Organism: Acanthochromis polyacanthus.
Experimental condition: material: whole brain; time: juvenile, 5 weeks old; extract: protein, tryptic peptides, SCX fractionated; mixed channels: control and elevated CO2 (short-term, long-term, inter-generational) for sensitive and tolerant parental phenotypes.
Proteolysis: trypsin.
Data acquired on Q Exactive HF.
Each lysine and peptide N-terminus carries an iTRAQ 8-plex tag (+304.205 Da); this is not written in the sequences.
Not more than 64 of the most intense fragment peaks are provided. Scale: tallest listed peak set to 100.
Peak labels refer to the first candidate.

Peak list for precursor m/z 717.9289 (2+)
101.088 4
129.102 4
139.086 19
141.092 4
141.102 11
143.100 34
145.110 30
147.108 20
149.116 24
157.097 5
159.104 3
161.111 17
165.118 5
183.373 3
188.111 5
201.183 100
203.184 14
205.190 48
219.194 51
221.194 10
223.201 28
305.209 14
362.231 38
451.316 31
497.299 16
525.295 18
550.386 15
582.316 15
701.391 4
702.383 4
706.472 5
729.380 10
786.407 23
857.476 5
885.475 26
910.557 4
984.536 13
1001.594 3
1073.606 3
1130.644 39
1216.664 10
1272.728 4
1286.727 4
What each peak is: y1+ = 451.316 | y2+ = 550.386 | y4+ = 706.472 | y6+ = 910.557 | b1+ = 362.231 | b2+ = 525.295 | b3+ = 582.316 | b4+ = 729.380 | b5+ = 786.407 | b6+ = 885.475 | b7+ = 984.536 | a2+ = 497.299 | a4+ = 701.391 | a6+ = 857.476 | whole tag = 305.209
Peptide matches:
1. GYGFGVVK, 0.99
PTMs: only the fixed ones | Matched intensity: 32% | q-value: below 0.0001 | Stretches of unproven order: none